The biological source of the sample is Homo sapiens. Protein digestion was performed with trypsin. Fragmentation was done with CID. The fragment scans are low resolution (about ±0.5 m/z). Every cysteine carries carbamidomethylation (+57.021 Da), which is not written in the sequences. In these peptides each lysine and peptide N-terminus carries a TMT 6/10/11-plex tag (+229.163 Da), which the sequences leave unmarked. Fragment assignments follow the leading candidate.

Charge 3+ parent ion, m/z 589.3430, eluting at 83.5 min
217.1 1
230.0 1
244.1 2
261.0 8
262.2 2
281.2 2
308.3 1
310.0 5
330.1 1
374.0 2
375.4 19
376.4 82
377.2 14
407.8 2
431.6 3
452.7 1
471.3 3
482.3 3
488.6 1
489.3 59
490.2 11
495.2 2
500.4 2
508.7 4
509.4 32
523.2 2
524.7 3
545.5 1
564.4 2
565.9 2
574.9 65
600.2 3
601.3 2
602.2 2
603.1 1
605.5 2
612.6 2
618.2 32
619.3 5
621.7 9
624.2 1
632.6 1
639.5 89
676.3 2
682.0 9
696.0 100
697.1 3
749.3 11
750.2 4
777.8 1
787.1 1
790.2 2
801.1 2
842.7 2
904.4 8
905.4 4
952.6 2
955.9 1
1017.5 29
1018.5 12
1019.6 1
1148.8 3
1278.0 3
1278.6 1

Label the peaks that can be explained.
ion	m/z
y1+	376.4
y2+	489.3
y3+	618.2
y4+	749.3
y4++	375.4
y5++	431.6
b4+	676.3
b6+	904.4
b7+	1017.5
b7++	509.4
b8++	574.9
b9++	639.5
b10++	696.0
y2-H2O+	471.3
b8-H2O++	565.9
y1+ isotope	377.2
y2+ isotope	490.2
y4+ isotope	750.2
b6+ isotope	905.4
b7+ isotope	1018.5

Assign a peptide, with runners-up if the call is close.
IEGFLDIMEIK (confidence 99%)